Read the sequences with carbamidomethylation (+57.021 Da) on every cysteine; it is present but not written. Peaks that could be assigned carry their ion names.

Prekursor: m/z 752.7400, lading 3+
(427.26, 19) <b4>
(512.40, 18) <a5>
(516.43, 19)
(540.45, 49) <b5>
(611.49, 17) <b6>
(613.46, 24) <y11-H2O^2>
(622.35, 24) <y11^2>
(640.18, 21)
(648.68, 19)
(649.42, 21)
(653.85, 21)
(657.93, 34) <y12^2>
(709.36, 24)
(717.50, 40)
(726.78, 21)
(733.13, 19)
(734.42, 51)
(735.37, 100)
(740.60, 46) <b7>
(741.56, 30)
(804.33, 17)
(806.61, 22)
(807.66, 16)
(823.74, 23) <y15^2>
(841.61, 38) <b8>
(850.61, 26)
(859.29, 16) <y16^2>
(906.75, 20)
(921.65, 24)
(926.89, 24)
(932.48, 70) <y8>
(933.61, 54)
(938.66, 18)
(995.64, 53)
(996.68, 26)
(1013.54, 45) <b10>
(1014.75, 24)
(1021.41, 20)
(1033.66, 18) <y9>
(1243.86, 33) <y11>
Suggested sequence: VVEVIAETTAPLTPM(ox)DELLAK
Match confidence: high
Mods: oxidation on M15; Chemical formula: C100H170N22O34S; Theoretical neutral mass: 2255.1971 Da; Error: +0.5 ppm; Bond coverage: 9 of 20; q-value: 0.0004; Precursor neutral mass: 2255.198 Da; Order not fixed by the main ion series: V1-V4, P11-L12, P14-K21

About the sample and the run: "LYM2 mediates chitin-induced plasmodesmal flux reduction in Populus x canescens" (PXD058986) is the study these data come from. The specimen is from Populus tremula x Populus alba. Sample conditions: strain: INRA 717-1B4; material: leaf; extract: chitin bead affinity pull-down, SDS-PAGE gel slice in-gel tryptic digest. Proteolysis was carried out with trypsin. Spectrometer: LTQ Orbitrap Velos. Low-resolution MS/MS; allow 0.5 m/z on fragment masses.